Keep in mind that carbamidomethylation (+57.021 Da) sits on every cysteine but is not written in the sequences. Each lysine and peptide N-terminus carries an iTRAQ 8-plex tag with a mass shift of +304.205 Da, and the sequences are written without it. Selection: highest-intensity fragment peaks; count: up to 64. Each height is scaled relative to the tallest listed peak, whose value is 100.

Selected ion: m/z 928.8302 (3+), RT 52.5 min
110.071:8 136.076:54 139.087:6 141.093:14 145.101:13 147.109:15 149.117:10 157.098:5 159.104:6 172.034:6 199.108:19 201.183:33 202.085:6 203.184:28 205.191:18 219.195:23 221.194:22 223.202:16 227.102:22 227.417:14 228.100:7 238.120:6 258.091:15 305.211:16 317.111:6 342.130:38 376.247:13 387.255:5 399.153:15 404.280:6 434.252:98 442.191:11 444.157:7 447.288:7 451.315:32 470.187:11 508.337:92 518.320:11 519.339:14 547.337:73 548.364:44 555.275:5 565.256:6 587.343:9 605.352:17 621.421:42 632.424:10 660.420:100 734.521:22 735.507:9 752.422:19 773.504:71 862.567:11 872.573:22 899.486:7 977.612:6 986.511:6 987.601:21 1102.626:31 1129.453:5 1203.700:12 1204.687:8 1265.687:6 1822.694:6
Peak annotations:
136.076 Imm-Y
199.108 PE-CO internal
227.102 PE internal
305.211 whole tag
342.130 DPE internal
399.153 PEDG internal
434.252 b1
451.315 y1
470.187 PEDGA internal
508.337 y2
519.339 a2
547.337 b2
621.421 y3
632.424 a3
660.420 b3
773.504 b4
862.567 y6
872.573 b5
987.601 b6
1102.626 b7
1265.687 b8
Rank 1: EIILVDDYSNDPEDGALLGK - 0.99
PTMs: only the fixed ones | Matched intensity: 60% | Measured neutral mass: 2783.469 Da | Order taken from the database: S9-D14, G15-L17

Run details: Biological source: Capra hircus. Ovarian proteins extracted, trypsin digested, iTRAQ labelled and pooled; Easy-nLC 1200 C18 nano-LC (60 min gradient) coupled to Orbitrap Exploris 480, nano-ESI positive, data-dependent acquisition with HCD. Experimental condition: strain: Anhui white goat; material: ovary; itraq mix: prepubertal and pubertal ovaries. Digestion: trypsin.